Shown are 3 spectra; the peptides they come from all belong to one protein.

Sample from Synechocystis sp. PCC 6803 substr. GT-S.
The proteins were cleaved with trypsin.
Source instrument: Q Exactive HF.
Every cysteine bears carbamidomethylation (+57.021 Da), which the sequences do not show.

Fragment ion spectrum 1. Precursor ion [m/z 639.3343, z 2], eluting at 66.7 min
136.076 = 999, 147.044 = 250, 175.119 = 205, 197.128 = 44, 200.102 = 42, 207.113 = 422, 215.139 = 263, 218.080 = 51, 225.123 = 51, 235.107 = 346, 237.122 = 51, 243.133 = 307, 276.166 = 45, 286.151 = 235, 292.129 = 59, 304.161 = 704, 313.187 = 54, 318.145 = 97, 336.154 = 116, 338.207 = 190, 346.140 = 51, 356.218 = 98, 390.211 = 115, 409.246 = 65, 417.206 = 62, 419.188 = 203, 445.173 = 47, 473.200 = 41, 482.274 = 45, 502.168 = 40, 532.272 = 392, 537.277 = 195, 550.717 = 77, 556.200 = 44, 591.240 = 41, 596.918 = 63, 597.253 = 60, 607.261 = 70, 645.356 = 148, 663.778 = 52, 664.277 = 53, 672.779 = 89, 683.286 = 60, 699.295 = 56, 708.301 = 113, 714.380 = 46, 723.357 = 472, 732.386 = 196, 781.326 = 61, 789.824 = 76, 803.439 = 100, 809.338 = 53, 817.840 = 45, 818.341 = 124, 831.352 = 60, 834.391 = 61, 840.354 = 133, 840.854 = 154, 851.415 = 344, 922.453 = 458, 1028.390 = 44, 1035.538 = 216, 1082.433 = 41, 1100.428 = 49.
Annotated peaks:
y1 +R 175.119
y2 +T 276.166
y3 +N 390.211
y4 +F 537.277
y5 +W 723.357
y6 +Q 851.415
y7 +A 922.453
y8 +L 1035.538
b2 +EL 243.133
b3 +L 356.218
y6-NH3 834.391
y6-H2O 2+ 417.206
b2-H2O 225.123
b3-H2O 338.207
b4-H2O 409.246
a2 215.139
internal LAQ 313.187
Candidate: ELLAQWFNTR - 99%

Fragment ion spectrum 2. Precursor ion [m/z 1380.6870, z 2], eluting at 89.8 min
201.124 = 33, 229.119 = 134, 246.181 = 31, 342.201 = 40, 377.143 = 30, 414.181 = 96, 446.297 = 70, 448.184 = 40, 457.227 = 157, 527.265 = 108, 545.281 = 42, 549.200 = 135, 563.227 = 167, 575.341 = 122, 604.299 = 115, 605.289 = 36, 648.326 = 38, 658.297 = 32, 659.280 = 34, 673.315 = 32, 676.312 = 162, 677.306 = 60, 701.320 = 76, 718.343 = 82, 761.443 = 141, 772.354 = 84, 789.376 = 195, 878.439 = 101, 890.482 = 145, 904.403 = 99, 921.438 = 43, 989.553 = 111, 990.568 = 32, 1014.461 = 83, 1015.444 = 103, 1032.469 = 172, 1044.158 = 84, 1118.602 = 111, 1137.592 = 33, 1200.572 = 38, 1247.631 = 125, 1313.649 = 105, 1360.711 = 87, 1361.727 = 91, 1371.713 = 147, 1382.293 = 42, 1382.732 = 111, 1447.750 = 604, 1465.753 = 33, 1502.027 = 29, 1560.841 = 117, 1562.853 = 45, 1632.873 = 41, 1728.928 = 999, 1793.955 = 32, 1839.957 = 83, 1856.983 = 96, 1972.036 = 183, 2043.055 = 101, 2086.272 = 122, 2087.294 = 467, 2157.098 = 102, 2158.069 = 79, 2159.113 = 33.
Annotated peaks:
y2 +VK 246.181
y4 +SI 446.297
y5 +E 575.341
y7 +SV 761.443
y8 +E 890.482
y9 +V 989.553
y10 +E 1118.602
y11 +E 1247.631
y12 +L 1360.711
y13 +S 1447.750
y14 +I 1560.841
y16 +PA 1728.928
y17 +Q 1856.983
y18 +D 1972.036
y19 +A 2043.055
y20 +N 2157.098
b2 +DL 229.119
b3 +L 342.201
b4 +D 457.227
b5 +F 604.299
b6 +N 718.343
b7 +A 789.376
b8 +D 904.403
b9 +Q 1032.469
b11 +PA 1200.572
b12 +I 1313.649
y17-NH3 1839.957
b6-NH3 701.320
b7-NH3 772.354
b9-H2O 1014.461
b9-NH3 1015.444
a2 201.124
precursor-H2O 2+ 1371.713
internal DFN 377.143
internal DFNA 448.184
Candidate: DLLDFNADQPAISLEEVESVESIVK - 90%

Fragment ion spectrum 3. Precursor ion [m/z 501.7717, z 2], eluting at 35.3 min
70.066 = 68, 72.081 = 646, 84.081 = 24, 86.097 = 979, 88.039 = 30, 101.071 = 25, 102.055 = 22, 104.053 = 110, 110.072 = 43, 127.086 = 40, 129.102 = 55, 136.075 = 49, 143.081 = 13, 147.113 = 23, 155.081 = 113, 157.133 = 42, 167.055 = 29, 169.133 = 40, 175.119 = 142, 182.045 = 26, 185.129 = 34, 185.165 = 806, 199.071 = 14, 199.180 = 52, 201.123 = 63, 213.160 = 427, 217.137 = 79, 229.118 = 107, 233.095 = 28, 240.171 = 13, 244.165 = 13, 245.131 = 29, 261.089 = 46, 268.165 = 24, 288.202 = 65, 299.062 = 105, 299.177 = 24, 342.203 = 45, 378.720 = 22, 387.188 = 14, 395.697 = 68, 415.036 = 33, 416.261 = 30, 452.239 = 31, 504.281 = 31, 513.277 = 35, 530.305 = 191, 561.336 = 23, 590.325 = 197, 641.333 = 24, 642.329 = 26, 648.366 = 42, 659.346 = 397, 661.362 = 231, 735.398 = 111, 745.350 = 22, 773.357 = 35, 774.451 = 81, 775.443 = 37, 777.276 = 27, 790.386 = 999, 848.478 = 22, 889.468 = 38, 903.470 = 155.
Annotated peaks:
y1 +R 175.119
y2 +L 288.202
y3 +Q 416.261
y4 +N 530.305
y5 +E 659.346
y6 +M 790.386
y6 2+ 395.697
y7 +L 903.470
y7 2+ 452.239
b2 +VL 213.160
y4-NH3 513.277
y5-H2O 641.333
y6-NH3 773.357
y6-NH3 2+ 387.188
a2 185.165
internal LM-CO 217.137
internal ME-CO 233.095
internal LM 245.131
internal ME 261.089
imm. V 72.081
imm. L/I 86.097
imm. Q 101.071
imm. E 102.055
imm. M 104.053
Candidate: VLMENQLR - 99%

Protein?
Ferredoxin-dependent glutamate synthase 2 (gltS, P55038).